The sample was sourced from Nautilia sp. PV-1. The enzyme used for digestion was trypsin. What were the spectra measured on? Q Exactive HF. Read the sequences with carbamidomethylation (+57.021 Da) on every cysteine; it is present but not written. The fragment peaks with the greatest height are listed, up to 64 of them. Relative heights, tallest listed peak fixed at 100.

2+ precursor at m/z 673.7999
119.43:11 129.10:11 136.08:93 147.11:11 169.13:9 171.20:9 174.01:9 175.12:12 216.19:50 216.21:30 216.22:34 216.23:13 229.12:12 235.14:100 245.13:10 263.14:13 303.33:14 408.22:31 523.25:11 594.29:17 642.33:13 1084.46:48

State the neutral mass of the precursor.
The value is 1345.585 Da, the product of (m/z − 1.00728) and 2.

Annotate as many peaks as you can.
147.11 y1 +K | 408.22 y3 +FN | 523.25 y4 +D | 594.29 y5 +A | 1084.46 y9 | 263.14 b2 +YV | 129.10 y1-H2O | 245.13 b2-H2O | 235.14 a2 | 229.12 internal VE | 136.08 imm(Y)

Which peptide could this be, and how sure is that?
YVEETMADFNK (confident)

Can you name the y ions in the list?
y1, y3, y4, y5 and y9.

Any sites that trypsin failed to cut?
Zero.

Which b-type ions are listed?
b2.

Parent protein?
ATP-grasp domain-containing protein (NAMH_0703, B9L906, Nautilia profundicola), residues 316 to 326.